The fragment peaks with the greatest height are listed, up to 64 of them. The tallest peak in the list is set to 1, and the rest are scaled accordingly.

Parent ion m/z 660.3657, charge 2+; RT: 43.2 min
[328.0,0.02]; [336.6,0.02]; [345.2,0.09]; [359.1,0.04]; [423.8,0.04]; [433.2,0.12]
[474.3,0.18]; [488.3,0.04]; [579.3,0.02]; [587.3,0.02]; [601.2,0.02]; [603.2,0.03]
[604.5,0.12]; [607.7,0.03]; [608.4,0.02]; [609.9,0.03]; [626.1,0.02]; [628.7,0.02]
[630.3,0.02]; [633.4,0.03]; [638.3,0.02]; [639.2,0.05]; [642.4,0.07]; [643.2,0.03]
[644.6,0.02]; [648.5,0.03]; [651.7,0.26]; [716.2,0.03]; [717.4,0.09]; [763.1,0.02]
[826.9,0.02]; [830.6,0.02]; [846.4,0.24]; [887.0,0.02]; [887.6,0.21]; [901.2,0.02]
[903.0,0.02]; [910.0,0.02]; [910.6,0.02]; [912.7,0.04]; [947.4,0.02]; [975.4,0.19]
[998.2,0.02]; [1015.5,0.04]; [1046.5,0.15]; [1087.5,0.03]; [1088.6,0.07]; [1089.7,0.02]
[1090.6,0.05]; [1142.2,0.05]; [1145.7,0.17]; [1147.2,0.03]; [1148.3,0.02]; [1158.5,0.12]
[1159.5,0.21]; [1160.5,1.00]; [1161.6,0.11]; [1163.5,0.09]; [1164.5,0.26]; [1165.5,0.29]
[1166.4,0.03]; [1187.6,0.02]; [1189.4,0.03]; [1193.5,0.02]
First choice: [TMTpro]-QGNIEEAVR, probability 99%
Modified residues: a TMTpro tag on the N-terminus
Precursor mass error: +0.2 ppm
Intensity explained: 36%
Neutral mass: 1318.717 Da
Cleavage: one end was not made by the enzyme
Ion assignments:
651.7: precursor-H2O++
846.4: b5+
887.6: y8+
975.4: b6+
474.3: y4+
1145.7: b8+
1046.5: b7+
433.2: b1+
604.5: b3+
717.4: b4+
345.2: y3+
587.3: b3-NH3+
830.6: y7+

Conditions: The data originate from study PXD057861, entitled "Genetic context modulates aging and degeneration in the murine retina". Organism of origin: Mus musculus. Sample details: material: retina; mixed conditions: nine mouse strains at 4, 12 and 18 months, both sexes, plus pooled carrier channel. Digestion: trypsin. The measurements used Orbitrap Eclipse as the mass spectrometer and CID for fragmentation. Fragments were measured at unit resolution, so match them within 0.5 m/z.